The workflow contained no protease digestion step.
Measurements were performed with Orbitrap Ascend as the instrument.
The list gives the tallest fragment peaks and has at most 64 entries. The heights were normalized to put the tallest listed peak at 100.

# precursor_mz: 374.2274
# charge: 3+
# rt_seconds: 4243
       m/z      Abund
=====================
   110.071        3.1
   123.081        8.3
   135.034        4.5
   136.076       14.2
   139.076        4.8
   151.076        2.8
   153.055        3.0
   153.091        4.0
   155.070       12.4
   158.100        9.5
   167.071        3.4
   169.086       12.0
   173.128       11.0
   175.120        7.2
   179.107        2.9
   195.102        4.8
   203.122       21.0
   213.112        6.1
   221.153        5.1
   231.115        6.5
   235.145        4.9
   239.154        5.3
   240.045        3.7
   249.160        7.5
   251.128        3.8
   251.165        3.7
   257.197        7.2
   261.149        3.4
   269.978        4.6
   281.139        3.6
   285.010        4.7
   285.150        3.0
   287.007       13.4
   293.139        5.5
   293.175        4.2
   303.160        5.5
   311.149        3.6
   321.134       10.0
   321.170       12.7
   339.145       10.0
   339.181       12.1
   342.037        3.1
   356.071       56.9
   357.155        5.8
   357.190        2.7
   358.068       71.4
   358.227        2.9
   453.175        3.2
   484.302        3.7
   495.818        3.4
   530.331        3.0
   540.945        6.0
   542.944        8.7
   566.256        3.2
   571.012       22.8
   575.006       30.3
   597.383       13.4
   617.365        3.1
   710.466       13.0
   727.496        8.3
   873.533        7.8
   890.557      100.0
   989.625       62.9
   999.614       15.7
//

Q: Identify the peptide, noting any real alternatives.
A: MVYLIRVAR (confidence 99%)

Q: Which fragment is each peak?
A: 136.08 imm. Y, 175.12 y1, 203.12 a2, 231.12 b2, 251.17 y4(2+), 484.30 y4-17, 597.38 y5-17, 710.47 y6-17, 727.50 y6, 873.53 y7-17, 890.56 y7, 989.63 y8